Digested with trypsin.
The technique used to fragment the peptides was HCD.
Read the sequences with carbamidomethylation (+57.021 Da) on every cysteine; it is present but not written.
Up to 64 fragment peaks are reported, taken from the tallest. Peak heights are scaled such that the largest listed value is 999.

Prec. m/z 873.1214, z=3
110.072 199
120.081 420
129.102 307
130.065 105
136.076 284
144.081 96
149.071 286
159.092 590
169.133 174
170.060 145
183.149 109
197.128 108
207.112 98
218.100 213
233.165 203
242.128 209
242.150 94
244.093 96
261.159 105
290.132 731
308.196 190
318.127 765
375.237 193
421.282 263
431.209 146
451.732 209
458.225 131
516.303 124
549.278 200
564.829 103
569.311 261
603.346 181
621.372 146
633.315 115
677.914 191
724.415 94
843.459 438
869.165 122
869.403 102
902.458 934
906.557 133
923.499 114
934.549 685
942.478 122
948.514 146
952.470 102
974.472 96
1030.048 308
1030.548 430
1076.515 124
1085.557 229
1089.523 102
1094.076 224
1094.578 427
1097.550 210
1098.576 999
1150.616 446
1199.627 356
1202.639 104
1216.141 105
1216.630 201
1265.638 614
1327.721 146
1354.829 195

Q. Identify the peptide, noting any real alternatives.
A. WMIQYNNLNLKTPVPSDIDISR (99%)

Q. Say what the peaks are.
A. 136.08 (Imm-Y); 159.09 (Imm-W); 169.13 (int(PV-CO)); 197.13 (int(PV)); 242.15 (int(IQ)); 290.13 (a2); 318.13 (b2); 375.24 (y3); 431.21 (b3); 451.73 (y8^2); 603.35 (y5); 902.46 (y8); 948.51 (y17^2); 1030.05 (y18^2); 1030.55 (y18^2 isotope); 1085.56 (y19-NH3^2); 1094.08 (y19^2); 1094.58 (y19^2 isotope); 1098.58 (y10); 1150.62 (y20^2); 1199.63 (y11); 1216.14 (y21^2); 1327.72 (y12)

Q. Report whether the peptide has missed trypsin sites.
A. The chain stayed uncut after K11, which makes 1.

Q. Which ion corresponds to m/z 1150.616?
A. m/z 1150.616 is due to y20^2, that is, the last 20 residues (IQYNNLNLKTPVPSDIDISR), charge 2+.